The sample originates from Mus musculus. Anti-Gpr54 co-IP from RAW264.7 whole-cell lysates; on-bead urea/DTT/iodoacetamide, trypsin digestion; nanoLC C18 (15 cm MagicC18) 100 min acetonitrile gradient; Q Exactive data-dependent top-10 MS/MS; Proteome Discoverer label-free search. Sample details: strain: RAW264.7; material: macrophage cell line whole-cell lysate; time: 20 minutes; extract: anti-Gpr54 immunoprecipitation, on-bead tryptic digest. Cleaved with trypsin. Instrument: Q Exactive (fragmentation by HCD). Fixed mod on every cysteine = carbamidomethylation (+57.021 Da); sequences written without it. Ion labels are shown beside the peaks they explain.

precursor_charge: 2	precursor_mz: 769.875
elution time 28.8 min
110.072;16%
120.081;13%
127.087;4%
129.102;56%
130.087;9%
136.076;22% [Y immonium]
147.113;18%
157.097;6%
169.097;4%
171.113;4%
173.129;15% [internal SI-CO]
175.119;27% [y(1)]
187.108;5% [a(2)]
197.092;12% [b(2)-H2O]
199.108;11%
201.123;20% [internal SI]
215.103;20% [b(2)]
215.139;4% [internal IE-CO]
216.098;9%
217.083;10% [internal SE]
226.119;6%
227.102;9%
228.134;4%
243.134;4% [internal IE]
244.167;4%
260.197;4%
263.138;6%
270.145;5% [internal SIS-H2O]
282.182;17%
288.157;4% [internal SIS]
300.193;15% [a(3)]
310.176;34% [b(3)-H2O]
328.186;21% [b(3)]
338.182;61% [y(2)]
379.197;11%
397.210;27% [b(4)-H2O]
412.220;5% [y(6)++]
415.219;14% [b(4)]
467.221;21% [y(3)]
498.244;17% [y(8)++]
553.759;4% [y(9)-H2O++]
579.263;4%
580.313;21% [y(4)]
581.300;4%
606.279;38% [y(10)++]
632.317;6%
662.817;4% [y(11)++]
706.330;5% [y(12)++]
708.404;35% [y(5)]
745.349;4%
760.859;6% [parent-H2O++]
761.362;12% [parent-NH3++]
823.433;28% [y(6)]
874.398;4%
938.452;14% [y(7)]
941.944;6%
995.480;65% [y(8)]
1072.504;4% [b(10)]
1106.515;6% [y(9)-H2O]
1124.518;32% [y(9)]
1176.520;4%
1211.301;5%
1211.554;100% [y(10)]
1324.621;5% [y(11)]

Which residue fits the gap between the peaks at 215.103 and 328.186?
A difference of 113.083 is observed; it matches leucine or isoleucine (L/I), residue mass 113.084.

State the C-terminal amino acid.
Arginine (R).

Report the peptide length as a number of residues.
The peptide is 13 residues long.

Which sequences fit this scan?
[Formyl]-VSISEGDDKIEYR (high, 90%)

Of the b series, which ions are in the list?
b2, b3, b4 and b10.

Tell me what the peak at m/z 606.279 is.
The identity of the m/z 606.279 peak is y(10)++: the last 10 residues (SEGDDKIEYR), charge 2+.

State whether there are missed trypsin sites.
1 (after K9).